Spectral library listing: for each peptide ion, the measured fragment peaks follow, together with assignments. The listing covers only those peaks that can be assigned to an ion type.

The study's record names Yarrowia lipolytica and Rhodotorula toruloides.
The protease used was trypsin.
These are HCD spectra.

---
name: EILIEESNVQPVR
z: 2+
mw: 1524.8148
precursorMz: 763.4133
mz: [175.118, 197.127, 199.180, 215.138, 225.122, 227.174, 243.133, 338.206, 356.217, 371.239, 372.176, 451.293, 469.304, 481.287, 485.257, 499.298, 598.360, 712.409, 727.383, 799.441, 928.482, 1039.516, 1057.525, 1170.607, 1283.691]
intensity: [10, 4, 10, 31, 6, 5, 38, 11, 33, 36, 4, 4, 4, 3, 4, 18, 8, 9, 3, 27, 39, 9, 100, 49, 25]
ann: ["y1", "internal-PV", "internal-IL-CO", "a2", "b2-H2O", "internal-IL", "b2", "b3-H2O", "b3", "y3", "internal-IEE", "b4-H2O", "b4", "y4-H2O", "internal-LIEE", "y4", "y5", "y6", "b6", "y7", "y8", "y9-H2O", "y9", "y10", "y11"]
Posterior probability: 99%

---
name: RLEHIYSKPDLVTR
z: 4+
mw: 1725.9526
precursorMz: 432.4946
mz: [110.071, 136.075, 175.119, 213.086, 216.134, 268.650, 276.166, 325.192, 350.703, 371.239, 375.234, 399.234, 413.887, 414.750, 427.992, 428.239, 450.239, 458.265, 488.318, 508.299, 514.288, 536.292, 539.797, 596.339, 603.344, 649.376, 700.396, 812.436, 828.491, 915.520]
intensity: [31, 14, 11, 7, 21, 36, 18, 12, 21, 8, 33, 46, 18, 14, 9, 10, 6, 13, 39, 13, 8, 100, 68, 20, 26, 12, 89, 8, 6, 13]
ann: ["imm H", "imm Y", "y1", "internal-PD", "internal-SK", "b4²⁺", "y2", "b5²⁺", "y6²⁺", "a3", "y3", "b3", "b10³⁺", "y7²⁺", "p-H2O⁴⁺", "p-NH3⁴⁺", "b7²⁺", "y8²⁺", "y4", "a4", "b8²⁺", "b4", "y9²⁺", "y10²⁺", "y5", "b5", "y6", "b6", "y7", "y8"]
Posterior probability: 99%